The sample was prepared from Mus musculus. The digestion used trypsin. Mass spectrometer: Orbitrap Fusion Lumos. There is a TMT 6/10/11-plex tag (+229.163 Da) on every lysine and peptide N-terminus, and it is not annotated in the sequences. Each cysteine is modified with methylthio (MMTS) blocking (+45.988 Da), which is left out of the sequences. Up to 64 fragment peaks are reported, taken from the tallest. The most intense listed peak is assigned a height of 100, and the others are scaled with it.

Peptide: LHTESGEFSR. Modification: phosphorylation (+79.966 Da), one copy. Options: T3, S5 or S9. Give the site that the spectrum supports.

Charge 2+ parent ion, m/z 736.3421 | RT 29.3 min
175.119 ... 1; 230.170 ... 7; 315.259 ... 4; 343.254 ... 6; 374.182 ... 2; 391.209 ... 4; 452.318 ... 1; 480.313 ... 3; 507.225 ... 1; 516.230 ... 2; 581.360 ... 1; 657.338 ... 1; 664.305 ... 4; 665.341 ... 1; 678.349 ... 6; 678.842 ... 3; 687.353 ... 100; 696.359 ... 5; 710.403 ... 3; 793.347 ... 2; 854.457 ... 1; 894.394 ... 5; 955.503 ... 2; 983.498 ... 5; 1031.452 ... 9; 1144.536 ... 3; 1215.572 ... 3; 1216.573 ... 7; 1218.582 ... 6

The fragment evidence, b6 at 854.457 and b7 at 983.498, agrees with S9 but not with S5. S9 accounts for b3 at 581.360, b4 at 710.403 and b7 at 983.498, which T3 cannot do. The answer is S9, corresponding to LHTESGEFS[Phospho]R.

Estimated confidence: firm, 99%
Peak labels: 175.12 = y1, 230.17 = intact tag, 315.26 = a1, 343.25 = b1, 391.21 = y3-H3PO4, 452.32 = a2, 480.31 = b2, 516.23 = y9-H3PO4++, 581.36 = b3, 664.31 = y6-H3PO4, 687.35 = precursor-H3PO4++, 710.40 = b4, 793.35 = y7-H3PO4, 854.46 = b6, 894.39 = y8-H3PO4, 955.50 = a7, 983.50 = b7, 1031.45 = y9-H3PO4